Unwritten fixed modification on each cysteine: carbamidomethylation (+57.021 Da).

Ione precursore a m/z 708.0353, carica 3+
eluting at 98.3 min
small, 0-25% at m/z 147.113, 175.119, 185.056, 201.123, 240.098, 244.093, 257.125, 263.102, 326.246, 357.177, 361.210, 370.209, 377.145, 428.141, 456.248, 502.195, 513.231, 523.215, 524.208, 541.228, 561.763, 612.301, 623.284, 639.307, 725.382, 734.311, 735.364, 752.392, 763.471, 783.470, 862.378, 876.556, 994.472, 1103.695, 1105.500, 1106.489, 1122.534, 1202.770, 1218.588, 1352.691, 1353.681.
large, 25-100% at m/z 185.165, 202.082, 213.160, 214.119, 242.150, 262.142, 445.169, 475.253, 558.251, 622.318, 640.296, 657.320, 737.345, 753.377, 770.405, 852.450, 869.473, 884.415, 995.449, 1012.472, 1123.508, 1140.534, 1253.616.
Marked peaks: y1+ 147.113; b2-NH3+ 185.056; int. IV-CO 185.165; b2+ 202.082; int. IV 213.160; int. NV 214.119; int. LQ 242.150; int. NE 244.093; int. QQ 257.125; y2+ 262.142; int. FD 263.102; int. IVL 326.246; int. NEI 357.177; y3+ 361.210; int. LQQ 370.209; int. DFN 377.145; b4-NH3+ 428.141; b4+ 445.169; int. NEIV 456.248; y4+ 475.253; b5-NH3+ 541.228; b5+ 558.251; y9-H2O++ 561.763; y5+ 622.318; b6-H2O+ 639.307; b6-NH3+ 640.296; b6+ 657.320; y6+ 737.345; b7-H2O+ 752.392; b7-NH3+ 753.377; b7+ 770.405; b8-NH3+ 852.450; b8+ 869.473; y7+ 884.415; y8-H2O+ 994.472; y8-NH3+ 995.449; y8+ 1012.472; y9-H2O+ 1122.534; y9-NH3+ 1123.508; y9+ 1140.534; y10+ 1253.616; y11+ 1352.691
Call: SNNEIVLVLQQFDFNVDK
Estimated confidence: 0.99
Other candidates: none close
Mods: none; Chemical formula: C95H148N24O31; Matched intensity: 82%; Cleavages seen: 15 of 17; From protein: SPATS2-like protein (SPATS2L, Q9NUQ6); Location: 25-42; Neutral mass: 2121.084 Da; Residues whose order the peaks leave open: S1-N2, N3-E4

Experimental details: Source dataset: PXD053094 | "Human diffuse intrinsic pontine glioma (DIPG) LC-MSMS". Sample species: Homo sapiens. Whole-cell lysates of DIPG cells immunoprecipitated with anti-Flag affinity gel, eluates run on SDS-PAGE, Coomassie-stained bands excised, in-gel digested and analysed by LC-MS/MS on a Q Exactive HF; database search against human UniProt at 1% FDR. Sample conditions: material: anti-Flag immunoprecipitate from whole-cell lysate; extract: Flag affinity pull-down, SDS-PAGE gel bands. Peptides were generated by digestion with trypsin. The fragmentation method was HCD, and the measurements were made on Q Exactive HF.